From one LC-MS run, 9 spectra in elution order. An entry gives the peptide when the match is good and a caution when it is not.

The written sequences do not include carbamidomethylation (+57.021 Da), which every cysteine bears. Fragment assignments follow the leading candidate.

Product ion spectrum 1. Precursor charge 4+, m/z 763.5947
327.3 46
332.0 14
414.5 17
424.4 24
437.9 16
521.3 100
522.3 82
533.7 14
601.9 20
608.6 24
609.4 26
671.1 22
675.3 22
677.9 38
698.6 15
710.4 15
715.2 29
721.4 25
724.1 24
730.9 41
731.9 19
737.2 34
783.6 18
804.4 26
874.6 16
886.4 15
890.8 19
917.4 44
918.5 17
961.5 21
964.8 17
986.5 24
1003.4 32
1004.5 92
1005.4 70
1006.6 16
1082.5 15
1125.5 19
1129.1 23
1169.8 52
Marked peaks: no assignments
Best candidate: none found
Observed mass: 3050.350 Da

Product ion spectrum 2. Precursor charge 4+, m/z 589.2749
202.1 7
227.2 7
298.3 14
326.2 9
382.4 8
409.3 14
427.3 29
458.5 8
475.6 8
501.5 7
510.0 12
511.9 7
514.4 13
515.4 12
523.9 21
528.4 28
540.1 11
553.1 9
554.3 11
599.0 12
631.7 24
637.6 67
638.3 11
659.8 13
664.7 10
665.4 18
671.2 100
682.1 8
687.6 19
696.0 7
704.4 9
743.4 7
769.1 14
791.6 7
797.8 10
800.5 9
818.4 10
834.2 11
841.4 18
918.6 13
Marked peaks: [(553.1, "y4"), (638.3, "y12++"), (687.6, "y13++"), (458.5, "y13+++"), (769.1, "y14++"), (797.8, "y15++"), (841.4, "y16++"), (671.2, "y19+++"), (818.4, "b8"), (227.2, "b2-H2O"), (326.2, "b3-H2O"), (427.3, "b4-H2O"), (743.4, "b7-H2O")]
Best candidate: EDVTDNSGYVSGYKGAGTYDKK (highly likely)
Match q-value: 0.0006
Observed mass: 2353.070 Da

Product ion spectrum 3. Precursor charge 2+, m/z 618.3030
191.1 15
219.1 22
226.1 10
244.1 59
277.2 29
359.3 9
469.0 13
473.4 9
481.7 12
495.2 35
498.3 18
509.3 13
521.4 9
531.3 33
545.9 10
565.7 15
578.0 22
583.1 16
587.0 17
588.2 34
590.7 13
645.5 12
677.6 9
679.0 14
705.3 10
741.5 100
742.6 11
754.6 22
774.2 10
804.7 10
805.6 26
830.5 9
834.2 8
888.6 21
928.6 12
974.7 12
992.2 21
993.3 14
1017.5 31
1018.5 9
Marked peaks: [(244.1, "y2"), (359.3, "y3"), (531.3, "y5"), (741.5, "y7"), (888.6, "y8"), (1017.5, "y9"), (509.3, "y9++"), (583.1, "y10++"), (219.1, "b2"), (495.2, "b4"), (705.3, "b6"), (226.1, "y2-H2O"), (191.1, "a2"), (742.6, "y7 isotope"), (1018.5, "y9 isotope")]
Best candidate: AFEM(+15.99)PLTADPK (almost certain)
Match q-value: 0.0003
Observed mass: 1234.591 Da

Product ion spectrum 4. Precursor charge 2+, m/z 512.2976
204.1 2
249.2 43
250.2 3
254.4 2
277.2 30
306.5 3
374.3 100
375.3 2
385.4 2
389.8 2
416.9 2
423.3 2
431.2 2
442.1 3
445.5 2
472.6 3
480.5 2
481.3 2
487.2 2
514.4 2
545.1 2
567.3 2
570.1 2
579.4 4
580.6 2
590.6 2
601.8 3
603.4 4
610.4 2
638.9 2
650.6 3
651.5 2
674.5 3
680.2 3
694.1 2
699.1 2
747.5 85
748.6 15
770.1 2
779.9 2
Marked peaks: [(423.3, "y3"), (579.4, "y5"), (650.6, "y6"), (747.5, "y7"), (277.2, "b2"), (374.3, "b3"), (445.5, "b4"), (249.2, "a2"), (375.3, "b3 isotope"), (580.6, "y5 isotope"), (748.6, "y7 isotope")]
Best candidate: YLPAGVLYK (highly likely)
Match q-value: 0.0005
Observed mass: 1022.581 Da

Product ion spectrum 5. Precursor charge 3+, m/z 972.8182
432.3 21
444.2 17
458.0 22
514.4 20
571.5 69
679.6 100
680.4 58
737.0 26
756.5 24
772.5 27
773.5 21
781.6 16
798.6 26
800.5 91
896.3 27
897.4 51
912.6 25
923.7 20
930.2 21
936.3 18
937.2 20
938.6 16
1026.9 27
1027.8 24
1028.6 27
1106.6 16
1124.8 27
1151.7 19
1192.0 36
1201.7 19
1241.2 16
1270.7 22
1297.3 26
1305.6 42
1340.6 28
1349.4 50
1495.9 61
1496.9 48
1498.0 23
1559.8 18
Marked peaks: [(432.3, "y3"), (458.0, "y7++"), (514.4, "y8++"), (1270.7, "y10"), (679.6, "y11++"), (737.0, "y12++"), (800.5, "b8"), (897.4, "b9"), (1559.8, "b15"), (798.6, "y6-NH3"), (1124.8, "y9-NH3"), (1106.6, "b21-H2O++"), (571.5, "b5 or y9++")]
Best candidate: SREVVGTAPGPVFM(+15.99)DSENLVQVRPCR (highly likely); or SREVVGTAP(+15.99)GPVFMDSENLVQVRPCR (less likely)
These differ only in where the modification sits.
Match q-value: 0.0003
Observed mass: 2915.433 Da

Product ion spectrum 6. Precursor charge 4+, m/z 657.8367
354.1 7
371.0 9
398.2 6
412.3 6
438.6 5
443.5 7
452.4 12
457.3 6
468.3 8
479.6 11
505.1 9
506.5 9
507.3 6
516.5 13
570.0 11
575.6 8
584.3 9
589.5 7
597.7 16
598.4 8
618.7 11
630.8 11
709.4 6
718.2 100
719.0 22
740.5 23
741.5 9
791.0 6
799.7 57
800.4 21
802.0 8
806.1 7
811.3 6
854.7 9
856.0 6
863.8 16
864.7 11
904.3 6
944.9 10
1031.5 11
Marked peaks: [(468.3, "y4"), (505.1, "y9++"), (618.7, "y11++"), (718.2, "y13++"), (799.7, "y14++"), (863.8, "y15++"), (944.9, "y16++"), (457.3, "b5"), (740.5, "b7"), (371.0, "b7++"), (452.4, "b8++"), (1031.5, "b9"), (516.5, "b9++"), (597.7, "b10++"), (854.7, "y15-H2O++"), (802.0, "b14-H2O++"), (741.5, "b7 isotope")]
Best candidate: ARGDGPWYQYPTIDKALIDHSPK (highly likely)
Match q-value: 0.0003
Observed mass: 2627.318 Da

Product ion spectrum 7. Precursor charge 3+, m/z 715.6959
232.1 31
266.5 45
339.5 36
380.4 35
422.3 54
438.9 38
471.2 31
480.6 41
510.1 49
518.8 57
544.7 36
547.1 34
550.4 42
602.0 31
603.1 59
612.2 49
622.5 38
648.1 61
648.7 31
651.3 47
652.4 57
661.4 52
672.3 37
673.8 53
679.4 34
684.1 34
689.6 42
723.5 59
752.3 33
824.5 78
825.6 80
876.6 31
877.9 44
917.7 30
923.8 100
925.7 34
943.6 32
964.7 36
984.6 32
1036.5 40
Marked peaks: [(723.5, "y6"), (824.5, "y7"), (550.4, "b6"), (876.6, "b9"), (438.9, "b9++"), (1036.5, "b10"), (518.8, "b10++"), (612.2, "b11++"), (661.4, "b12++"), (943.6, "b17++")]
Best candidate: AGPPRAPQTCWVTGWGYLK (highly likely)
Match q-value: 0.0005
Observed mass: 2144.066 Da

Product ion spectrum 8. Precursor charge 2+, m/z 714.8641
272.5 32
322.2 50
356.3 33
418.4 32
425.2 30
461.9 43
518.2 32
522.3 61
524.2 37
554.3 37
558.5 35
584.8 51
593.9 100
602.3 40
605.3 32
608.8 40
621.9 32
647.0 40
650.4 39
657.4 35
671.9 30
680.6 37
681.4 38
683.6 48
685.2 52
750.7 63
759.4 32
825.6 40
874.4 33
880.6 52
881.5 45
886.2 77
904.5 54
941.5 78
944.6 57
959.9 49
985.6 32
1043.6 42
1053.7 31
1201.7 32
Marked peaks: no assignments
Best candidate: unassigned
Observed mass: 1427.714 Da

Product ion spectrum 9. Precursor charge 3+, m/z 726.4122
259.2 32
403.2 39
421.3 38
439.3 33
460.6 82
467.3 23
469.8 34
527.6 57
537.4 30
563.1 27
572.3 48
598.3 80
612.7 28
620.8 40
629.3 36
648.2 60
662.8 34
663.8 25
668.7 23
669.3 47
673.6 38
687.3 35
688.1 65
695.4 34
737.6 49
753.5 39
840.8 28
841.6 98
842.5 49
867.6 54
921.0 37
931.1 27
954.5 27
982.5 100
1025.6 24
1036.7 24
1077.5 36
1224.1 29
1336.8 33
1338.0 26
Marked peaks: [(841.6, "y7"), (421.3, "y7++"), (954.5, "y8"), (1025.6, "y9"), (598.3, "y11++"), (753.5, "b7"), (867.6, "b8"), (982.5, "b9"), (612.7, "b12++"), (1336.8, "b13"), (669.3, "b13++"), (737.6, "b14++"), (921.0, "b18++"), (537.4, "y15+++ or b16-H2O+++"), (842.5, "y7 isotope")]
Best candidate: DALRLALNDVAALHGPIVYR (highly likely)
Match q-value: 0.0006
Observed mass: 2176.215 Da

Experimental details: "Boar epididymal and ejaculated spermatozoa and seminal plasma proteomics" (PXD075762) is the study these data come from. The sample analysed here came from Sus scrofa domesticus. Sample conditions: strain: Pietrain; material: epididymal spermatozoa; health: mature fertile; fraction: gel band 17; extract: SDS extraction, SDS-PAGE in-gel tryptic digest. Peptides were generated by digestion with trypsin. Note that the data were acquired on LTQ Orbitrap Velos with CID fragmentation. Fragment tolerance: 0.5 m/z.